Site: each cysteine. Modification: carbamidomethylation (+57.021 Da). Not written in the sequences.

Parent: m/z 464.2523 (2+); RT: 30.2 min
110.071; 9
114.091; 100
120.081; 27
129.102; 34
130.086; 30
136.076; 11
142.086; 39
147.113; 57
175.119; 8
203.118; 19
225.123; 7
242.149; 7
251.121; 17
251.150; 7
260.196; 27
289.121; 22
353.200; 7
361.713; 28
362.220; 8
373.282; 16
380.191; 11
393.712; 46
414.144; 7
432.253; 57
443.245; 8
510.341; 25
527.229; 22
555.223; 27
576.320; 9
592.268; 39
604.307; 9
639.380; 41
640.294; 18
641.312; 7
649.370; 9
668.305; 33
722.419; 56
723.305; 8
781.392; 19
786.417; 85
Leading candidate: [Acetyl]-VM[Oxidation]EHLLK, likely
Neutral mass: 926.490 Da
What each peak is: 147.113 is y1; 260.196 is y2; 373.282 is y3; 510.341 is y4; 639.380 is y5; 786.417 is y6; 393.712 is y6++; 142.086 is b1; 289.121 is b2; 555.223 is b4; 668.305 is b5; 781.392 is b6; 129.102 is y1-H2O; 130.086 is y1-NH3; 722.419 is y6-CH4SO; 361.713 is y6-CH4SO++; 225.123 is b2-CH4SO; 604.307 is b5-CH4SO; 114.091 is a1; 527.229 is a4; 432.253 is prec-CH4SO++; 251.150 is int HL; 380.191 is int EHL; 414.144 is int M[Oxidation]EH; 110.071 is imm H

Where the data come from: Sample conditions: run type: standard; material: synthetic tryptic peptide pool. Fragmentation was carried out by HCD, with Orbitrap Fusion ETD as the instrument. Origin: chemical peptide synthesis.